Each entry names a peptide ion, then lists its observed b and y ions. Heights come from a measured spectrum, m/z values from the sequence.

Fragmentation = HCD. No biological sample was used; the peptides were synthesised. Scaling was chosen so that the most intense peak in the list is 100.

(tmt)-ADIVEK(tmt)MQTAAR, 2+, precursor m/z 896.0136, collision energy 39
- '175.119': 39 y1
- '246.156': 3 y2
- '301.207': 16 b1
- '317.193': 6 y3
- '416.234': 100 b2
- '418.241': 7 y4
- '517.803': 3 y7++
- '529.318': 31 b3
- '546.299': 5 y5
- '557.847': 4 b6++
- '623.367': 3 b7++
- '628.387': 21 b4
- '677.340': 7 y6
- '687.397': 5 b8++
- '757.429': 19 b5
- '1034.598': 9 y7
- '1114.687': 4 b6
- '1163.640': 7 y8
- '1262.709': 4 y9
- '1375.793': 14 y10
- '1490.820': 4 y11

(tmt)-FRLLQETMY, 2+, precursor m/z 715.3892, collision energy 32
- '182.081': 14 y1
- '313.122': 17 y2
- '377.239': 3 b1
- '380.258': 5 b4++
- '414.169': 3 y3
- '444.287': 13 b5++
- '508.808': 48 b6++
- '533.340': 5 b2
- '559.332': 100 b7++
- '624.852': 84 b8++
- '646.424': 2 b3
- '671.271': 2 y5
- '759.508': 7 b4
- '887.566': 10 b5
- '1016.609': 22 b6
- '1053.540': 4 y8
- '1117.657': 24 b7
- '1248.697': 9 b8

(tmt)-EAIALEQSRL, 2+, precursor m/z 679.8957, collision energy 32
- '132.102': 2 y1
- '288.203': 4 y2
- '359.213': 65 b1
- '375.235': 7 y3
- '430.250': 48 b2
- '503.294': 38 y4
- '543.334': 44 b3
- '614.371': 100 b4
- '632.336': 9 y5
- '727.455': 33 b5
- '745.420': 9 y6
- '816.457': 22 y7
- '856.498': 29 b6
- '929.541': 11 y8
- '984.556': 7 b7
- '1000.579': 23 y9
- '1071.588': 4 b8

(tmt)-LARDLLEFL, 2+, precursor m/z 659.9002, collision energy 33
- '132.102': 8 y1
- '279.170': 31 y2
- '343.213': 39 b4++
- '343.254': 6 b1
- '399.755': 8 b5++
- '408.213': 2 y3
- '414.291': 2 b2
- '456.297': 14 b6++
- '520.819': 100 b7++
- '570.393': 1 b3
- '594.353': 58 b8++
- '634.381': 2 y5
- '685.419': 5 b4
- '798.503': 2 b5
- '911.588': 4 b6
- '976.546': 5 y8
- '1040.630': 12 b7
- '1187.699': 2 b8

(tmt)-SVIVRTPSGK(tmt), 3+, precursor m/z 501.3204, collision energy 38
- '309.195': 34 y4++
- '317.202': 12 b1
- '376.276': 100 y1
- '392.766': 49 b5++
- '416.271': 22 b2
- '433.297': 70 y2
- '443.290': 15 b6++
- '487.303': 47 y7++
- '520.329': 40 y3
- '529.355': 63 b3
- '543.845': 17 y8++
- '593.379': 23 y9++
- '617.382': 99 y4
- '628.423': 25 b4
- '718.430': 33 y5

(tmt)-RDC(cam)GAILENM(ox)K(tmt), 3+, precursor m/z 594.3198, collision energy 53
- '193.639': 19 b1++
- '251.153': 74 b2++
- '331.168': 27 b3++
- '359.679': 90 b4++
- '376.276': 100 y1
- '386.271': 42 b1
- '395.197': 86 b5++
- '451.739': 33 b6++
- '501.298': 45 b2
- '508.281': 11 b7++
- '523.311': 4 y2
- '572.803': 5 b8++
- '661.329': 9 b3
- '718.350': 56 b4
- '789.388': 60 b5
- '902.472': 15 b6

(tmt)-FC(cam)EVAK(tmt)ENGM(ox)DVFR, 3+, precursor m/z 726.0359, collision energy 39
- '175.119': 80 y1
- '322.187': 12 y2
- '377.239': 27 b1
- '421.256': 100 y3
- '536.283': 12 y4
- '537.269': 15 b2
- '597.341': 15 b6++
- '661.863': 15 b7++
- '666.312': 32 b3
- '718.884': 10 b8++
- '747.395': 8 b9++
- '765.380': 15 b4
- '820.419': 8 y12++
- '820.912': 5 b10++
- '836.417': 10 b5
- '878.426': 5 b11++